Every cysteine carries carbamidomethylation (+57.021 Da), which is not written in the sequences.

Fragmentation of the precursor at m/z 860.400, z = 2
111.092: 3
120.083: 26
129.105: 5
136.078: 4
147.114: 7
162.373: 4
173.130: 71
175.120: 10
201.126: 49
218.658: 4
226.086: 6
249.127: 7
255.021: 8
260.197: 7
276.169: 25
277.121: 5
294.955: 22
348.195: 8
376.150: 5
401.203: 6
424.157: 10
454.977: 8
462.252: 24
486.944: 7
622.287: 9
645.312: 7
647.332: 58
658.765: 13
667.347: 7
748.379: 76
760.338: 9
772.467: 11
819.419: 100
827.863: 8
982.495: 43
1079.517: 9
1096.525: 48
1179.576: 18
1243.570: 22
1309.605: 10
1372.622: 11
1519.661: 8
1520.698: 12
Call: TVFEM(+15.99)NYATGQWTR
Match confidence: 0.99
Not ruled out: none close
Molecular formula: C76H110N20O24S
Theoretical neutral mass: 1718.7723 Da
Explained intensity: 78%
Source protein: Negative elongation factor A (NELFA, Q9H3P2)
Neutral mass: 1718.785 Da
Marked peaks:
  819.419 y7
  748.379 y6
  173.130 a2
  647.332 y5
  201.126 b2
  1096.525 y9
  982.495 y8
  120.083 Imm-F
  276.169 y2
  462.252 y3
  1243.570 y10
  1372.622 y11
  424.157 internal FEM(+15.99)
  175.120 y1
  622.287 y10(2+)
  760.338 y12(2+)
  348.195 b3
  1519.661 y12
  249.127 internal FE-CO
  401.203 y7-H2O(2+)
  277.121 internal FE
  136.078 Imm-Y

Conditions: The sample derives from Homo sapiens. Precursors were fragmented using HCD.